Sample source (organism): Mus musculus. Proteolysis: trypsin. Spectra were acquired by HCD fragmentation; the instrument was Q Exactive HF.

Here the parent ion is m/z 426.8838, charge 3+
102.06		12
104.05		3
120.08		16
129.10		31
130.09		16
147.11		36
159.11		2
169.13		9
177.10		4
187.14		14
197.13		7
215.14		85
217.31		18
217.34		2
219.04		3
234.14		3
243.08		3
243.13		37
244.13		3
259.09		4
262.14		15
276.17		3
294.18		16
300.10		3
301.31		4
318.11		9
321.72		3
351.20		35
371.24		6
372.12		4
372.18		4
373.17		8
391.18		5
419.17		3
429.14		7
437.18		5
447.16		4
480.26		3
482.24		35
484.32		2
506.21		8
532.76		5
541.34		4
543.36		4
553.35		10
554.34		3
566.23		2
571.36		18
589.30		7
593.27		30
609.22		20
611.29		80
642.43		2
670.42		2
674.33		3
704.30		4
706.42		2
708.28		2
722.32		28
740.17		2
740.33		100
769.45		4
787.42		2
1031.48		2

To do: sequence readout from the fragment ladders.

The precursor appears at m/z 426.8838 with charge 3+; its neutral mass is 1277.630 Da.

The y series goes from the C-terminus, and its starting value is water plus a proton (19.018):
y1 147.11: +128.09 = K
y2 262.14: +115.03 = D
y3 391.18: +129.04 = E
y4 506.21: +115.03 = D
y5 609.22: +103.01 = C
y6 708.28: +99.06 = V
End of the y ladder to MH+: 570.36 = unidentified residues

The b ladder begins at 1.007 (a proton) and is read from the N-terminus:
b2 215.14: +214.13 = possibly L/I + T
b3 371.24: +156.10 = R
b4 484.32: +113.08 = L/I
b5 571.36: +87.04 = S
b6 670.42: +99.06 = V

Together the steps give [214.13]RLSVCDEDK, with each open stretch written as its mass. L stands for leucine or isoleucine, which have the same mass.

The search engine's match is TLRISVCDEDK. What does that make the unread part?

The gap of 214.13 is TL, calculated 214.132.
Calculated mass 1277.629 Da; observed 1277.630 Da.

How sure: 99%
Matched peaks: b_2 (215.14), y_1 (147.11), y_1-H2O (129.10), y_5 (609.22), b_5 (571.36), y_1-NH3 (130.09), y_2 (262.14), a_2 (187.14), immonium E (102.06), b_5-H2O (553.35), int(VCD) (318.11), y_3-H2O (373.17), y_4 (506.21), y_10^2 (589.30), b_2-H2O (197.13), b_3 (371.24), y_9^2 (532.76), y_3 (391.18), a_5 (543.36), y_6 (708.28), a_6 (642.43), b_6 (670.42), b_4 (484.32)
Probable second peptide in the scan: LEEMGFK (2+), giving b_2 (243.13), y_2 (294.18), y_3 (351.20), b_3 (372.18), y_4 (482.24), y_5 (611.29), y_6 (740.33)